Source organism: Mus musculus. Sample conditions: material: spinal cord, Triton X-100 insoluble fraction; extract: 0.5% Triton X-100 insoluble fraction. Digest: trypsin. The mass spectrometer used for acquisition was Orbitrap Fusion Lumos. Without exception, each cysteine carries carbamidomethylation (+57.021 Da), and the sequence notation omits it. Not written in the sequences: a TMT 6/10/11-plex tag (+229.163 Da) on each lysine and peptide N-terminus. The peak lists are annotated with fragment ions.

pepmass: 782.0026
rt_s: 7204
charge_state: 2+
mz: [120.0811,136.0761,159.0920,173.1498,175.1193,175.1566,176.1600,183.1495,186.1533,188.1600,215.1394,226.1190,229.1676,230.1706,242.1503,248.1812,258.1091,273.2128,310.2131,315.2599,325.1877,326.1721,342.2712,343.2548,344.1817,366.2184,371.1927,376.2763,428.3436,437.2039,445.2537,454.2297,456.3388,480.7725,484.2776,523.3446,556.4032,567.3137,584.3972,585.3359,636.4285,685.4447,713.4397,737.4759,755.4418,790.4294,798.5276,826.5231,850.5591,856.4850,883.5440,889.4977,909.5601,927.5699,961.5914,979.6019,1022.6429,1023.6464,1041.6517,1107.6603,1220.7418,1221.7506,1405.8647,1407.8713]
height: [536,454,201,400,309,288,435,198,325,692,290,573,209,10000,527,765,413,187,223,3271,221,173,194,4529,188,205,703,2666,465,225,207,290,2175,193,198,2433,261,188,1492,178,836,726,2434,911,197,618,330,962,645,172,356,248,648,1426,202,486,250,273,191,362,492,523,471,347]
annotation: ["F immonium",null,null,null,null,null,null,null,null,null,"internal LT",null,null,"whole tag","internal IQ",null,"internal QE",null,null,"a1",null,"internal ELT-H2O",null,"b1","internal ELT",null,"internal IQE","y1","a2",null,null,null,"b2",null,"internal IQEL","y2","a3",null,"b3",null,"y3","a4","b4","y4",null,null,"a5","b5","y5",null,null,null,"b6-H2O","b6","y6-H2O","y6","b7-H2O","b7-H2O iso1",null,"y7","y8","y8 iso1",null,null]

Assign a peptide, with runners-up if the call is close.
IIQELTIFK [99%]